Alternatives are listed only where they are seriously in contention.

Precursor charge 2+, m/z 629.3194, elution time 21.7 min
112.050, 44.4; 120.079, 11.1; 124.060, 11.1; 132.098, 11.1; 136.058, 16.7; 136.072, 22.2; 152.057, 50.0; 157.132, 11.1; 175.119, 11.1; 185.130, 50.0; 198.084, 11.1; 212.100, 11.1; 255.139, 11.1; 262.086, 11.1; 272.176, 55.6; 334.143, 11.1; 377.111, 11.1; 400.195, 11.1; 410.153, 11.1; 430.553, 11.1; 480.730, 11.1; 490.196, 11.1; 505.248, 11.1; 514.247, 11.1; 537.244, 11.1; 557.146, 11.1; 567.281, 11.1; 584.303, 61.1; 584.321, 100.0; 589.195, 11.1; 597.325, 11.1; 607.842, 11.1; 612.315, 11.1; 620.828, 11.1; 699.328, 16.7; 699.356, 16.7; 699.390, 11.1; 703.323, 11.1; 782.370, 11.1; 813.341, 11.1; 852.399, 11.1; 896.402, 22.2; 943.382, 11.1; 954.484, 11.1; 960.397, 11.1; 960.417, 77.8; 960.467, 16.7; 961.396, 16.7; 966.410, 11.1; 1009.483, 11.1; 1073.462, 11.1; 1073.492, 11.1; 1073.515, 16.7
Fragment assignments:
- 157.13: a2
- 175.12: y1
- 185.13: b2
- 255.14: y2-NH3
- 262.09: internal NM[Oxidation]
- 272.18: y2
- 377.11: internal NM[Oxidation]D
- 480.73: y8(2+)
- 490.20: internal INM[Oxidation]D
- 537.24: y9(2+)
- 567.28: y5-NH3
- 584.32: y5
- 597.33: precursor-CH4SO(2+)
- 620.83: precursor-NH3(2+)
- 699.36: y6
- 943.38: y8-NH3
- 960.42: y8
- 1073.52: y9
Proposed sequence: IAINM[Oxidation]DPNTPR
ID confidence: 0.99
Calculated mass: 1256.6183 Da | Precursor error: +4.7 ppm | Share of listed intensity explained: 45% | Bonds covered: 6 of 10 | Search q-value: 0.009 | Observed mass: 1256.624 Da

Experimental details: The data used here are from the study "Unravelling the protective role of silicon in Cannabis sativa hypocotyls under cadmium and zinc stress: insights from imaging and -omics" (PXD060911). The specimen is from Cannabis sativa. The study asks how cadmium and zinc stress affect bast fibre formation in young hemp hypocotyls, and whether silicon protects against them. Plants were grown as control, silicon alone, cadmium, cadmium plus silicon, zinc, and zinc plus silicon, with 4 biological replicates each. Hypocotyl cell wall proteins were extracted in fractions and analysed by proteomics alongside microscopy. Experimental condition: material: hypocotyl; treatment: control. The digestion used trypsin. Which instrument and fragmentation? TripleTOF 6600 and CID.